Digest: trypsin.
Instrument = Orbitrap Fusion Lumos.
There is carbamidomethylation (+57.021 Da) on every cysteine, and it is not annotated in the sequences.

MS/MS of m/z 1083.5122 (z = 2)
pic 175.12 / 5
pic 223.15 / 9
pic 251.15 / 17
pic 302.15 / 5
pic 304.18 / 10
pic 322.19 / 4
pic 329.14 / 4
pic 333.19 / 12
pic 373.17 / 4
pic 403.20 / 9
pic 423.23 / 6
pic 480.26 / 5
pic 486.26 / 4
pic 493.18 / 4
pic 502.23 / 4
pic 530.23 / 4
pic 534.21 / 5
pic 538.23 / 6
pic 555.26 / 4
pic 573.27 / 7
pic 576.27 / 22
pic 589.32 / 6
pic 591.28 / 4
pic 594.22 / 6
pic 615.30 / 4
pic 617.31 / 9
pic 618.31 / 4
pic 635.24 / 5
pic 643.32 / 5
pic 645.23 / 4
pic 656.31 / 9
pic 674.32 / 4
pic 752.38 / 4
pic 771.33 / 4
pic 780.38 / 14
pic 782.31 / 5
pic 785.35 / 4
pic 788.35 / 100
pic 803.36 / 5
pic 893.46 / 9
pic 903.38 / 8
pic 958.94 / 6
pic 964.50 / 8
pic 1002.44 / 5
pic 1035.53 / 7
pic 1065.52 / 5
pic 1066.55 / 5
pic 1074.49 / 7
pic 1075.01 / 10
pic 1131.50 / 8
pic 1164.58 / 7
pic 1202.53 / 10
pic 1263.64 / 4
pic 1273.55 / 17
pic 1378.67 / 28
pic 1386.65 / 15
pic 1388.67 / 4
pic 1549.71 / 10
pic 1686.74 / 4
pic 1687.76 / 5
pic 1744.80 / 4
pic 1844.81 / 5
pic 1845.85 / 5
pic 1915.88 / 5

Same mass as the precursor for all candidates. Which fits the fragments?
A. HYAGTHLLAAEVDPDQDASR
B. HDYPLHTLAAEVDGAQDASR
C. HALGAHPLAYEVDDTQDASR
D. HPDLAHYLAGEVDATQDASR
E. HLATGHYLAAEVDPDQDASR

E, peptide HLATGHYLAAEVDPDQDASR.

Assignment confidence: 0.99
Labelled peaks: 175.12 y1; 223.15 a2; 251.15 b2; 304.18 b3-H2O; 322.19 b3; 333.19 y3; 423.23 b4; 480.26 b5; 576.27 y5; 589.32 a6; 617.31 b6; 752.38 a7; 771.33 y7-NH3; 780.38 b7; 788.35 y7; 893.46 b8; 903.38 y8; 964.50 b9; 1002.44 y9; 1035.53 b10; 1074.49 precursor-H2O++; 1131.50 y10; 1164.58 b11; 1202.53 y11; 1263.64 b12; 1273.55 y12; 1378.67 b13; 1386.65 y13; 1549.71 y14; 1915.88 y18